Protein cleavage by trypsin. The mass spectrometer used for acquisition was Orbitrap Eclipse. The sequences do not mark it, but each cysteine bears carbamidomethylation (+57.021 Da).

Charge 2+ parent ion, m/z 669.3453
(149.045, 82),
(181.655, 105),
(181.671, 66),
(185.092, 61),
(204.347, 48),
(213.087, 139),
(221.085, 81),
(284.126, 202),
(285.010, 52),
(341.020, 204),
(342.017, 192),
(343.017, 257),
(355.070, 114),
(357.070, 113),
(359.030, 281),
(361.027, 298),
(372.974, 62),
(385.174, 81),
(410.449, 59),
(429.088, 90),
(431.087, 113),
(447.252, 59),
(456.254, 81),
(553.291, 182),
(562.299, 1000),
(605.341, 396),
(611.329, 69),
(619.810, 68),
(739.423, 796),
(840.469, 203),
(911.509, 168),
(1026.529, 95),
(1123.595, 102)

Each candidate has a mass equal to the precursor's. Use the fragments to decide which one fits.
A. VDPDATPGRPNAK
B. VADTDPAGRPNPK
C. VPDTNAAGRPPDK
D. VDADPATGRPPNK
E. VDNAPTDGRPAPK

A
b and y ions matched: 8 for A, 2 for B, 2 for C, 4 for D and 3 for E.

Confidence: secure
Assignments:
- 739.423: y7
- 840.469: y8
- 911.509: y9
- 456.254: y9(2+)
- 1026.529: y10
- 1123.595: y11
- 562.299: y11(2+)
- 619.810: y12(2+)
- 447.252: y9-H2O(2+)
- 553.291: y11-H2O(2+)
- 185.092: internal DP-CO
- 213.087: internal DP
- 284.126: internal PDA
- 385.174: internal PDAT